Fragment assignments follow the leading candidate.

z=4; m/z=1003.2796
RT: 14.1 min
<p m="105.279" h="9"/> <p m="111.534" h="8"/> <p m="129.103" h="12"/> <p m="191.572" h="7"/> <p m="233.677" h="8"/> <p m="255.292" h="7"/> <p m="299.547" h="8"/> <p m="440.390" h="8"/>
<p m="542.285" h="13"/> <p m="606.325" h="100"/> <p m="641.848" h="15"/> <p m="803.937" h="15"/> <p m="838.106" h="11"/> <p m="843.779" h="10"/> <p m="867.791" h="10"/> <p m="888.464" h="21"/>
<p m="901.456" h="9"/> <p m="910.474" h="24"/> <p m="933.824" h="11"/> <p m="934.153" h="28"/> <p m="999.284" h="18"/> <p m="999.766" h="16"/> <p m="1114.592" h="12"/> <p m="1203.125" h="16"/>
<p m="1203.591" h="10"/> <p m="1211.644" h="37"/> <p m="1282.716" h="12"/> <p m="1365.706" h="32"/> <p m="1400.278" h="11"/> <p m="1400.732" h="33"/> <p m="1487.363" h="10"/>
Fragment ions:
| m/z | ion |
|---|---|
| 1114.592 | y10 |
| 1211.644 | y11 +P |
| 606.325 | y11++ |
| 641.848 | y12++ +A |
| 910.474 | y26+++ |
| 888.464 | b7 |
| 803.937 | b14++ |
| 933.824 | b26+++ |
| 129.103 | y1-H2O |
| 934.153 | b26+++ 13C |
Interpretation: VVFERQEPPAKPVEPEKPDAANVAEAPPSDESKPARK - 0.60

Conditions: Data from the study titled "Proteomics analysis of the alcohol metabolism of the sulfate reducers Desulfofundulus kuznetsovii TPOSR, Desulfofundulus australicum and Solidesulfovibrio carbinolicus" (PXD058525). Experimental condition: material: cells; genotype: wild type; treatment: electron donor: ethanol; dose: 20 mM; medium: sulfate basal medium with cobalt and vitamin B12; time: mid-exponential phase. For digestion, trypsin was used. Instrument: Orbitrap Exploris 480; fragmentation: HCD.